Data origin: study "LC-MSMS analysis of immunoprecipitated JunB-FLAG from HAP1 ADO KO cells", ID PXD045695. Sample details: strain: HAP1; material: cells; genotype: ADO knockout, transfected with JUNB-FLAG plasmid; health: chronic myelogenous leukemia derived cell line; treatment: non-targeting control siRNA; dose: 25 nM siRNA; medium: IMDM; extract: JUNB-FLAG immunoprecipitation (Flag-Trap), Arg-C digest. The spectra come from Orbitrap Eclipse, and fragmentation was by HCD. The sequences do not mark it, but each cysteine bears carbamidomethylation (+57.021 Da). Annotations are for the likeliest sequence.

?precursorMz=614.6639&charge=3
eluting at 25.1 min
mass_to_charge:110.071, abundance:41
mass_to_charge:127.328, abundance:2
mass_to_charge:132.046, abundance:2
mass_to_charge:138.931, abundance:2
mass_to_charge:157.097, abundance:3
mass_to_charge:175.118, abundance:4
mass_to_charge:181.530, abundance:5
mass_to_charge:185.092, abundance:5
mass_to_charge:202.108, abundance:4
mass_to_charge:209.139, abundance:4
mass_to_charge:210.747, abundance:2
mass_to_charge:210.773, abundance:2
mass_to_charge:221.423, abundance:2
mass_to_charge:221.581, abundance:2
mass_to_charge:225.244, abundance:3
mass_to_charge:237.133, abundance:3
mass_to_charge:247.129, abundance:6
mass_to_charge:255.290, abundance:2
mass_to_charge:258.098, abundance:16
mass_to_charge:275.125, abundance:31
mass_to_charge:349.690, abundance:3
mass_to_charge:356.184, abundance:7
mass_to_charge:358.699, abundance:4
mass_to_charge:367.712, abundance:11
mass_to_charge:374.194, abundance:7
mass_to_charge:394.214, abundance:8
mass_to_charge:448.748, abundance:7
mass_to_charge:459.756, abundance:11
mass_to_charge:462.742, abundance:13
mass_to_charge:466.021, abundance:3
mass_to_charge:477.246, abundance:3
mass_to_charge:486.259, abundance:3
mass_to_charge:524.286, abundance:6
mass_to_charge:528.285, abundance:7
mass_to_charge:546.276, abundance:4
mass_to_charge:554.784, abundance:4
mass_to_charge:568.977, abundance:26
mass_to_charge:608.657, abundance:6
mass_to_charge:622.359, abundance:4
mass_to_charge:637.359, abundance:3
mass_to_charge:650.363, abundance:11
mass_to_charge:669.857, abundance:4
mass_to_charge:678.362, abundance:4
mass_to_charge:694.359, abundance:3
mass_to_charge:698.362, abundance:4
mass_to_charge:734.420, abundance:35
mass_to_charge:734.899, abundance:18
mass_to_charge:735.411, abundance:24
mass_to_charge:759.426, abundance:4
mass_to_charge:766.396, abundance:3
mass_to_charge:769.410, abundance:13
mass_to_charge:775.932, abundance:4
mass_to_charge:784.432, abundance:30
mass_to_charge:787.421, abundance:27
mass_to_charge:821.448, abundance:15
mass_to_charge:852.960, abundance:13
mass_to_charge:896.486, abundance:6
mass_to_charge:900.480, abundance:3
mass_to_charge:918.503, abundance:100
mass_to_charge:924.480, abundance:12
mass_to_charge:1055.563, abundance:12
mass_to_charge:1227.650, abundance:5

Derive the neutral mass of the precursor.
1840.970 Da, from (m/z − 1.00728) × 3.

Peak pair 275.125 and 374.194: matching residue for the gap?
Taking the difference yields 99.069, in agreement with valine (V), residue mass 99.068.

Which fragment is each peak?
* 175.118 = y1 +R
* 524.286 = y4 +SVY
* 637.359 = y5 +L
* 734.420 = y6 +P
* 367.712 = y6(2+)
* 821.448 = y7 +S
* 918.503 = y8 +P
* 459.756 = y8(2+)
* 1055.563 = y9 +H
* 528.285 = y9(2+)
* 1227.650 = y11 +TA
* 678.362 = y12(2+) +Q
* 734.899 = y13(2+) +L
* 784.432 = y14(2+) +V
* 852.960 = y15(2+) +H
* 568.977 = y15(3+)
* 275.125 = b2 +HH
* 374.194 = b3 +V
* 358.699 = b6(2+) +LQT
* 787.421 = b7 +A
* 394.214 = b7(2+)
* 924.480 = b8 +H
* 462.742 = b8(2+)
* 554.784 = b10(2+) +PS
* 356.184 = b3-H2O
* 349.690 = b6-H2O(2+)
* 769.410 = b7-H2O
* 546.276 = b10-NH3(2+)
* 694.359 = b13-H2O(2+)
* 247.129 = a2
* 759.426 = a7
* 896.486 = a8
* 608.657 = prec-H2O(3+)
* 157.097 = internal PS-CO
* 185.092 = internal PS
* 209.139 = internal HV-CO
* 237.133 = internal HV
* 110.071 = imm H

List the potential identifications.
HHVLQTAHPSPLSVYR
Confidence in the match: 99%